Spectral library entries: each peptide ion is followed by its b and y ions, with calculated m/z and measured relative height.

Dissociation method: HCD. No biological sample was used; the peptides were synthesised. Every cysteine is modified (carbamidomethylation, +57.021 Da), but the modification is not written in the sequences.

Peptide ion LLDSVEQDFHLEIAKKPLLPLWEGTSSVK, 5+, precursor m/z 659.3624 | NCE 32
147.113 <19> y1
227.175 <65> b2
246.181 <10> y2
333.213 <13> y3
342.202 <19> b3
420.245 <17> y4
429.234 <7> b4
447.222 <15> y8++
521.293 <11> y5
552.290 <16> y10++
578.314 <100> y6
707.357 <64> y7
879.486 <3> y23+++
893.436 <41> y8
922.501 <8> y24+++
955.523 <5> y25+++
982.528 <10> b17++
1006.520 <6> y9
1103.573 <14> y10
1426.794 <4> y13

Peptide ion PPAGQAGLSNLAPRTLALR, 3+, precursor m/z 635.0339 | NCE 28
175.119 <22> y1
195.113 <8> b2
266.150 <9> b3
323.171 <3> b4
413.767 <2> y7++
451.230 <7> b5
522.267 <7> b6
562.849 <3> y10++
573.372 <2> y5
606.365 <13> y11++
662.907 <10> y12++
691.417 <47> y13++
726.936 <46> y14++
790.965 <17> y15++
808.449 <10> b17++
819.476 <64> y16++
854.995 <79> y17++
864.991 <27> b18++
893.448 <9> b10
903.521 <100> y18++

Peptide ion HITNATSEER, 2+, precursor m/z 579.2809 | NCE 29
175.119 <9> y1
251.150 <43> b2
304.162 <13> y2
621.284 <3> y5
692.321 <4> y6
806.364 <16> y7
907.412 <100> y8
1020.496 <32> y9

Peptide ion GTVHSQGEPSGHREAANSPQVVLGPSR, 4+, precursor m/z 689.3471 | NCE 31
159.076 <1> b2
175.119 <3> y1
180.106 <1> y3++
262.151 <1> y2
265.158 <2> y5++
314.692 <2> y6++
359.204 <17> y3
364.227 <1> y7++
395.204 <8> b4
398.683 <1> b8++
416.225 <100> y4
428.256 <1> y8++
447.209 <1> b9++
476.782 <21> y9++
482.236 <4> b5
487.227 <1> b14+++
510.906 <1> b15+++
520.298 <1> y10++
529.309 <84> y5
534.585 <2> b16+++
572.600 <9> b17+++
587.765 <1> b12++
601.610 <25> b18+++
610.294 <3> b6
628.378 <66> y6
633.961 <17> b19+++
653.677 <1> y19+++
665.816 <1> b13++
667.316 <23> b7
676.647 <59> b20+++
709.670 <15> b21+++
727.446 <37> y7
730.337 <3> b14++
742.693 <3> b22+++
765.856 <3> b15++
787.395 <1> y23+++
796.358 <10> b8
801.374 <5> b16++
855.505 <9> y8
858.396 <20> b17++
893.411 <24> b9
901.912 <35> b18++
950.438 <1> b19++
952.557 <6> y9
980.011 <1> y19++
1014.468 <31> b20++
1037.465 <1> b11
1064.002 <9> b21++
1113.536 <3> b22++

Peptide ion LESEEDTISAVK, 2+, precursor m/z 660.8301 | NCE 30
147.113 <57> y1
243.134 <88> b2
246.181 <7> y2
317.218 <5> y3
330.166 <11> b3
404.250 <21> y4
539.767 <6> y10++
604.288 <15> y11++
618.382 <13> y6
733.409 <26> y7
862.452 <32> y8
991.494 <21> y9
1078.526 <100> y10
1174.547 <10> b11
1207.569 <15> y11

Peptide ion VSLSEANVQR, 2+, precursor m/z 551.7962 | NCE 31
175.119 <7> y1
187.108 <21> b2
300.192 <2> b3
303.178 <8> y2
387.224 <2> b4
402.204 <1> y7++
402.246 <5> y3
458.746 <4> y8++
502.262 <1> y9++
516.289 <14> y4
587.326 <38> y5
701.346 <1> b7
716.369 <35> y6
800.415 <1> b8
803.401 <100> y7
916.485 <34> y8
1003.517 <32> y9

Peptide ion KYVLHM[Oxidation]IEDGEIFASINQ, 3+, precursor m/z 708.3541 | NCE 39
147.076 <100> y1
261.119 <55> y2
292.166 <3> b2
321.192 <8> b5++
374.203 <3> y3
391.234 <4> b3
394.710 <6> b6++
504.318 <5> b4
515.773 <10> b8++
573.287 <11> b9++
601.797 <26> b10++
641.377 <17> b5
666.319 <65> b11++
722.861 <18> b12++
788.412 <10> b6
901.496 <8> b7
1030.539 <6> b8
1331.630 <20> b11